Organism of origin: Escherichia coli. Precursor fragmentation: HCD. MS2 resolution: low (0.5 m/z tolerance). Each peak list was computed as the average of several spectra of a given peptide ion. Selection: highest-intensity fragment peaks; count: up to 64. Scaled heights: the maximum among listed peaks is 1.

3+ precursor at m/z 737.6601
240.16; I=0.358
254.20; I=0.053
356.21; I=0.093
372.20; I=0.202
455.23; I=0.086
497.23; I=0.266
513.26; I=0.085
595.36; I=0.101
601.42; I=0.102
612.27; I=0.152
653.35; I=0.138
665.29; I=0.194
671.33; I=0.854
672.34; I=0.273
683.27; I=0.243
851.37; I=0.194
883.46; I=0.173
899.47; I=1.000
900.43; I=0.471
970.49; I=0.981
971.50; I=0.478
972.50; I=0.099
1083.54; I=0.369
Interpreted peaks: {"y5": 671.33, "y7": 899.47, "y8": 970.49, "y9": 1083.54, "b2": 240.16, "b4": 497.23, "y5-H2O": 653.35, "b6-NH3": 665.29, "b8-NH3": 851.37, "b11-H2O^2": 612.27, "y7 13C": 900.43, "y8 13C": 971.50}
Peptide: Q(pyro)QQENAGEMELADLEGFYR (fairly confident, 90%)
PTMs: cyclisation to pyroglutamate on Q1
Taxon: Escherichia coli
Residues the ladder does not order: Q1-Q2, Q3-E4, N5-E10, D13-L14, E15-R19